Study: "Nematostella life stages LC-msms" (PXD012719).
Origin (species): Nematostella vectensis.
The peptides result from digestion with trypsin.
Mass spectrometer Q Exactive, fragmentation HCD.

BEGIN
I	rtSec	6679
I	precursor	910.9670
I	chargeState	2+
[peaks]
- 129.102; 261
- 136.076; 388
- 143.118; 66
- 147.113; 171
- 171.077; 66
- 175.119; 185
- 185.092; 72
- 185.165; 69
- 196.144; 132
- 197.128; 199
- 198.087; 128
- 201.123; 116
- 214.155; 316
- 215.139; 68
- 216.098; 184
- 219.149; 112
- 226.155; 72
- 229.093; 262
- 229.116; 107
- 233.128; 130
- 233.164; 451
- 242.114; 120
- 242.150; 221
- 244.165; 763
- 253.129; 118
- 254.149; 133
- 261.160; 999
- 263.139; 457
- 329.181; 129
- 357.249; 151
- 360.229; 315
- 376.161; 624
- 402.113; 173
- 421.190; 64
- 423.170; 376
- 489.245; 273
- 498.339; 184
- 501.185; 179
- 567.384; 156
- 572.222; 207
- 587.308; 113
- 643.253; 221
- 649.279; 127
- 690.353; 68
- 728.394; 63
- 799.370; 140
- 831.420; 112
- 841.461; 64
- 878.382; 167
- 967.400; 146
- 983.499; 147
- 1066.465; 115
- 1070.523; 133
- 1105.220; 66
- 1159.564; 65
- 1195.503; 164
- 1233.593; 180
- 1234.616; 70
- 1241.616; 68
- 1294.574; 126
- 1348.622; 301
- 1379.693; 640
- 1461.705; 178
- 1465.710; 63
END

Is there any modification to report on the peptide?
Yes. Modification(s): carbamidomethylation on C10.

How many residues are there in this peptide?
The peptide has 15 residues.

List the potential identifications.
IFVLDYNDNC(cam)PILPK
Conf.: high, 99%

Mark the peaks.
- 129.102: y1-18
- 136.076: Imm-Y
- 147.113: y1
- 226.155: y2-18
- 233.164: a2
- 244.165: y2
- 261.160: b2
- 357.249: y3
- 360.229: b3
- 567.384: y5
- 841.461: y7
- 1070.523: y9
- 1233.593: y10
- 1348.622: y11
- 1461.705: y12

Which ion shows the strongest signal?
m/z 261.160 is labelled b2, which refers to the first 2 residues (IF), charge 1+.